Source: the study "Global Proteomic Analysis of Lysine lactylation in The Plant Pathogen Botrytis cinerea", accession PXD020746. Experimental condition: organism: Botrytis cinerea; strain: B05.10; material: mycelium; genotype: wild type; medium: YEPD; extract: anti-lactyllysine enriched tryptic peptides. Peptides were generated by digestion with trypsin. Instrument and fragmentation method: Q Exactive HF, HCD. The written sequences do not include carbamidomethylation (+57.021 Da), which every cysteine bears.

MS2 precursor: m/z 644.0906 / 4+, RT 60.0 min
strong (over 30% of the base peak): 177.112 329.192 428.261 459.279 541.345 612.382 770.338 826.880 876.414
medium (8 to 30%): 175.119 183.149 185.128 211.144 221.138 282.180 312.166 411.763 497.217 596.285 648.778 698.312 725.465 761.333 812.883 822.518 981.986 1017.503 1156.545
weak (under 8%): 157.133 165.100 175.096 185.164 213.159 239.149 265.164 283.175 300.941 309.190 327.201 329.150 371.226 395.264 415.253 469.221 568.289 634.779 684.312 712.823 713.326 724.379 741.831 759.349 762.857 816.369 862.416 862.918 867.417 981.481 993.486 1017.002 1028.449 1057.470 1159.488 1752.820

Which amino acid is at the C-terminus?
Arginine, R.

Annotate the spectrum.
  175.119 y1 +R
  329.192 y3 +PG
  165.100 y3++
  428.261 y4 +V
  541.345 y5 +L
  612.382 y6 +A
  725.465 y7 +L
  822.518 y8 +P
  411.763 y8++
  497.217 b4
  596.285 b5 +V
  759.349 b6 +Y
  816.369 b7 +G
  1028.449 b9 +PD
  1159.488 b10 +M
  648.778 b11++ +H
  698.312 b12++ +V
  741.831 b13++ +S
  770.338 b14++ +G
  826.880 b15++ +I
  876.414 b16++ +V
  981.481 b18++ +PL
  1017.002 b19++ +A
  312.166 y3-NH3
  761.333 b14-H2O++
  469.221 a4
  568.289 a5
  157.133 int. LA-CO
  183.149 int. PL-CO
  185.128 int. LA
  185.164 int. IV-CO
  211.144 int. PL
  213.159 int. IV
  282.180 int. PLA
  395.264 int. PLAL
  981.986 b18++ 13C
  1017.503 b19++ 13C

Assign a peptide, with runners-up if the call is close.
LDMHVYGPDMHVSGIVPLALVPGR
Est. probability: 99%

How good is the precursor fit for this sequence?
The m/z should be 644.0896 in theory, so the error is +1.5 ppm.